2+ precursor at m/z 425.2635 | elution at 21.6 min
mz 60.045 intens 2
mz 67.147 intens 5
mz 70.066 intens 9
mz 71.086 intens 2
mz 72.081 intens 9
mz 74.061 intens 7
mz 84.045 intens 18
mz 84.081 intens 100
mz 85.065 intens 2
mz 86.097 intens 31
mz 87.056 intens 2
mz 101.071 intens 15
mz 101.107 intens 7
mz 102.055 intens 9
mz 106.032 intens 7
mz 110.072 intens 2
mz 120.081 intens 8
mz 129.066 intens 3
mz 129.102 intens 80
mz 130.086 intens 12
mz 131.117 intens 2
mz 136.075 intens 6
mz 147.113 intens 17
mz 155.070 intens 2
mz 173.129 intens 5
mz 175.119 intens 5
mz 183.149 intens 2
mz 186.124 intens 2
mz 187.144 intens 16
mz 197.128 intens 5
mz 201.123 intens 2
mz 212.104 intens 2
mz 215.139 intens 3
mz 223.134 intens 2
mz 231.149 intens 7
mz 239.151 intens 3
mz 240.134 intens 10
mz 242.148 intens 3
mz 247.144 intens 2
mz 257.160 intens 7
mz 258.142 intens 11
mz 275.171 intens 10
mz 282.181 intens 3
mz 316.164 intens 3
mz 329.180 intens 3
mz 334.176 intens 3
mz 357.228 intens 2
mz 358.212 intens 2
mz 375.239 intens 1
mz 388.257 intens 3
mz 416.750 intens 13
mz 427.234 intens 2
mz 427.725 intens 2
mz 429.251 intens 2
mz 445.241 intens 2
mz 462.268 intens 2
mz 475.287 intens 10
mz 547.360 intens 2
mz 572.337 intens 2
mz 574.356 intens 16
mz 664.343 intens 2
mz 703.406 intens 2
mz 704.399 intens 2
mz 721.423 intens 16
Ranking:
  KFVSIQK | 99%
Mods: none; Share of listed intensity explained: 74%; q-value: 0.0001; Protein: Putative heat shock protein 90 (TGGT1_244560, S7VTT7); Protein positions: 641-647; Observed mass: 848.512 Da
Marked peaks:
mz,ion
147.113,y1
275.171,y2
388.257,y3
475.287,y4
574.356,y5
721.423,y6
375.239,b3
462.268,b4
703.406,b6
129.102,y1-H2O
130.086,y1-NH3
257.160,y2-H2O
258.142,y2-NH3
704.399,y6-NH3
357.228,b3-H2O
358.212,b3-NH3
445.241,b4-NH3
101.107,a1
416.750,precursor-NH3++
316.164,int FVS-H2O
329.180,int SIQ
334.176,int FVS
60.045,Imm-S
72.081,Imm-V
84.045,Imm-Q-NH3
84.081,Imm-K-NH3
86.097,Imm-L/I
101.071,Imm-Q
120.081,Imm-F

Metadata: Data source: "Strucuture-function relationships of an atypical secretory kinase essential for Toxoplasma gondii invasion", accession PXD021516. organism=Toxoplasma gondii GT1. The proteins had been digested by trypsin. The spectra were recorded on Q Exactive Plus.